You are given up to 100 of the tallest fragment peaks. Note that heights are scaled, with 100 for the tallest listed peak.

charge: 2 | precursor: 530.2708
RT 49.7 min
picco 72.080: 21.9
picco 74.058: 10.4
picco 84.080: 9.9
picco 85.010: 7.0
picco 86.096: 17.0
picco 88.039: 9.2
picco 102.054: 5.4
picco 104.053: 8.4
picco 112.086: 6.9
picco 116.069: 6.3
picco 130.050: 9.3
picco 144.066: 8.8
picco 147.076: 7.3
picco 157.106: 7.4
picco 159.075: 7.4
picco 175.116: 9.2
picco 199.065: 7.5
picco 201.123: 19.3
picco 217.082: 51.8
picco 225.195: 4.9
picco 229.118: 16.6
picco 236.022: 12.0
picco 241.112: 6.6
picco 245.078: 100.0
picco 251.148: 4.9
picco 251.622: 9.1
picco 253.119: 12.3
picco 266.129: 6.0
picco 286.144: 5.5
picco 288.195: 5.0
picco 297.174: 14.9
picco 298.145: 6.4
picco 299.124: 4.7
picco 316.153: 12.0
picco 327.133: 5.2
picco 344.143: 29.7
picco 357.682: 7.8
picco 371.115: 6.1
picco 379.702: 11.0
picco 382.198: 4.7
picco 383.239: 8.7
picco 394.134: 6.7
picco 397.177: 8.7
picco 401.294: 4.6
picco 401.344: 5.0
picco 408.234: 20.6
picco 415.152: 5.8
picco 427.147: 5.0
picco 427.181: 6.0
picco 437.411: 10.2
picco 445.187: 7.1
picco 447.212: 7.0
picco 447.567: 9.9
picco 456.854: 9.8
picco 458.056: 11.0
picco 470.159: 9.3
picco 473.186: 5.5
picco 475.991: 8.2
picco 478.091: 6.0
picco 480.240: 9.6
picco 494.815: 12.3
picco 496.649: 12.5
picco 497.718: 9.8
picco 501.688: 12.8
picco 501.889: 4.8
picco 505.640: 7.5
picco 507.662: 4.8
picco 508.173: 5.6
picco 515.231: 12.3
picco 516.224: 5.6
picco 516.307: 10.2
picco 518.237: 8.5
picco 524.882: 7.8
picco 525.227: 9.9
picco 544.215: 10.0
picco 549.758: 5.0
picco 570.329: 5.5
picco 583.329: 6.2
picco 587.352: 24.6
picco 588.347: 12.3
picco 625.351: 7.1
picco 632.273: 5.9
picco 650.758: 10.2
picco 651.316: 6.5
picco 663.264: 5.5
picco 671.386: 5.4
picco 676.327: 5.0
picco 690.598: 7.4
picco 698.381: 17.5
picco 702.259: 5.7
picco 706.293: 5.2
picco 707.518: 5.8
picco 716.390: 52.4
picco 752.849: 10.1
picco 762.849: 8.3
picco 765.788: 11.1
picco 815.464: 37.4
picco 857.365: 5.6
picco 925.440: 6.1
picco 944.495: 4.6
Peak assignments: 175.116 [y1]; 401.294 [y3]; 516.307 [y4]; 587.352 [y5]; 716.390 [y6]; 815.464 [y7]; 408.234 [y7 2+]; 944.495 [y8]; 245.078 [b2]; 344.143 [b3]; 473.186 [b4]; 544.215 [b5]; 157.106 [y1-H2O]; 570.329 [y5-NH3]; 698.381 [y6-H2O]; 88.039 [a1]; 217.082 [a2]; 316.153 [a3]; 516.224 [a5]; 201.123 [internal EV-CO]; 229.118 [internal EV]; 72.080 [imm. V]; 86.096 [imm. L/I]; 102.054 [imm. E]; 112.086 [imm. R-NH3]
Candidate: N[Deamidated]EVEADLIR, very high, 99%
Molecular formula: C44H74N12O18 | Error: +2.5 ppm | Explained intensity: 46% | Bonds covered: 7 of 8 | Source protein: A-type ATP synthase subunit C (atpC, I3R1C9)

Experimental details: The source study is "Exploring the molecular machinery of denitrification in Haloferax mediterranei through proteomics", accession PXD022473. Sample origin: Haloferax mediterranei ATCC 33500. Recorded for this sample: strain: R-4 (ATCC 33500); material: membrane fraction (detergent micelles); genotype: wild type; treatment: anaerobic with 50 mM nitrate (denitrifying); time: 6 days anaerobic incubation; medium: 20% salt water with 0.5% yeast extract; extract: Triton X-100 solubilised membrane proteins; method: reversed-phase peptide LC, positive ESI QTOF, Auto MS/MS. Protein digestion was performed with trypsin. Fragmentation was done with CID.